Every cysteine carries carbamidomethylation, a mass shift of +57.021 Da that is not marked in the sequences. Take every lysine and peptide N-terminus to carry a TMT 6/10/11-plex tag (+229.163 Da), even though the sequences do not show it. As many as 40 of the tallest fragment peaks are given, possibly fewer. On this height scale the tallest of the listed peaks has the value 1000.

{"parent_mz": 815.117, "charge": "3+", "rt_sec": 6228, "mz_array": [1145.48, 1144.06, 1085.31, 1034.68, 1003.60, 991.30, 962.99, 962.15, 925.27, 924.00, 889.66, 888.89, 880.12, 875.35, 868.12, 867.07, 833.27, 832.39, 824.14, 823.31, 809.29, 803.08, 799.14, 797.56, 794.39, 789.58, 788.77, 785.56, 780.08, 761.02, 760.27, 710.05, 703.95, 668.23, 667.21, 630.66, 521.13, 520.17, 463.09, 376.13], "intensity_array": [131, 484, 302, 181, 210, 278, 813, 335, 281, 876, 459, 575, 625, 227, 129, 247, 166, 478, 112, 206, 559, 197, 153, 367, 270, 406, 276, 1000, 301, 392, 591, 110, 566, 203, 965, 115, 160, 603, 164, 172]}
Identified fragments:
667.21	y4
962.99	b16^2+
520.17	y3
760.27	b12^2+
888.89	b15^2+
703.95	b11^2+
809.29	precursor-H2O^3+
832.39	b14^2+
1085.31	b8
780.08	y13^2+ or y5
788.77	b13^2+
823.31	b14-H2O^2+
668.23	y4 iso1
1034.68	b18^2+
376.13	y1
463.09	y2
521.13	y3 iso1
630.66	b10^2+
Call: SQRPVSNSSSFLGSLFGSK
Match probability: 99%
Formula: C102[13C]8H177N27[15N]2O33; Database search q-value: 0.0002; Source protein: IQ motif and SEC7 domain-containing protein 2 (Iqsec2, Q5DU25); Stretches of unproven order: S1-S8

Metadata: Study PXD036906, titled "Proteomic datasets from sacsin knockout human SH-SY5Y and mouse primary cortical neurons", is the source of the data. Organism of origin: Mus musculus. Cleaved with trypsin. Peptides were fragmented with CID. Fragments were measured at unit resolution, so match them within 0.5 m/z.